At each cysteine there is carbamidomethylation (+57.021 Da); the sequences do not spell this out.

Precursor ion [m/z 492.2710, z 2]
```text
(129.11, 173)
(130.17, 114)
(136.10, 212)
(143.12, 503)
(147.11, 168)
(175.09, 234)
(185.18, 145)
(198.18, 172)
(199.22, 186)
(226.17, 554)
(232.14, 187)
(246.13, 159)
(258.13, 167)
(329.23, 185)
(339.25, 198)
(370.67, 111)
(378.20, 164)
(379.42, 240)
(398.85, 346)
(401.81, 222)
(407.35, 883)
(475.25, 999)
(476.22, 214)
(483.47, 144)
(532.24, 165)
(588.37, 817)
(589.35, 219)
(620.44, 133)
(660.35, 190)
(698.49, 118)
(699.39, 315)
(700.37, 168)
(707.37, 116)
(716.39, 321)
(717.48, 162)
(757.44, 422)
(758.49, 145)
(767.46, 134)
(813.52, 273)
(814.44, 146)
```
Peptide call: GIPQLPCAK
Confidence: 99%
Runners-up: none in contention
Mods: only the fixed ones | Molecular formula: C43H74N12O12S | Error: +0.5 ppm | Bond coverage: 6 of 8 | From protein: E3 ubiquitin-protein ligase SH3RF1 (SH3RF1, Q7Z6J0) | Position in protein: 132-140 | Taxon: Homo sapiens | Observed mass: 982.527 Da | Residues whose order the peaks leave open: G1-I2, C7-A8
Assigned peaks: 129.11 = y1-H2O, 143.12 = a2, 147.11 = y1, 378.20 = y3, 407.35 = y7(2+), 475.25 = y4, 476.22 = y4 M+1, 483.47 = precursor-H2O(2+), 588.37 = y5, 699.39 = y6-NH3, 700.37 = y6-NH3 M+1, 716.39 = y6, 717.48 = y6 M+1, 813.52 = y7, 814.44 = y7 M+1

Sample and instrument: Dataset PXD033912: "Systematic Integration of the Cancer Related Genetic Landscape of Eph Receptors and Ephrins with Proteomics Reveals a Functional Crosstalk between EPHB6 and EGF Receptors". Source organism: Homo sapiens. Sample conditions: strain: HEK293 Flp-In T-REx; material: cells; extract: streptavidin pulldown (BioID). Acquired on Orbitrap Fusion. Expect fragment mass errors of up to 0.5 m/z.